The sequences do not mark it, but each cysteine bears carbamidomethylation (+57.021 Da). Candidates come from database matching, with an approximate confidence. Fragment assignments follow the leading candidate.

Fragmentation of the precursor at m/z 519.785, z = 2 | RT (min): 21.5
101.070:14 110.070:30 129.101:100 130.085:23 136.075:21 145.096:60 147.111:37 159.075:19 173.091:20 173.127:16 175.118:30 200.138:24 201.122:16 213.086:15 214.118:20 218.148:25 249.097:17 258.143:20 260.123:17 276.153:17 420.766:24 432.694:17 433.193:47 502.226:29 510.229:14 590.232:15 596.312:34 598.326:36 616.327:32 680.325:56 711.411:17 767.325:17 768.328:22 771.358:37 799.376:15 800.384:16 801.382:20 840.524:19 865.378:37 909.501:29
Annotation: [(147.111, "y1"), (598.326, "y6"), (711.411, "y7"), (214.118, "b3"), (129.101, "y1-H2O"), (130.085, "y1-NH3"), (110.070, "imm H")]
Putative peptide: GGVNISAVHGK (prob. 0.90)
Calculated mass: 1037.5618 Da
Share of listed intensity explained: 24%
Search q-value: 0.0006
Protein's organism: Flavobacterium johnsoniae
Observed mass: 1037.555 Da
Residues whose order the peaks leave open: G1-V3, S6-G10

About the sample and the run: The sample is from Flavobacterium johnsoniae UW101. Sample conditions: strain: UW101; material: soluble fraction; extract: SDS-PAGE gel bands, trypsin digest. The digesting enzyme was trypsin. Instrument of acquisition: Orbitrap Fusion Lumos.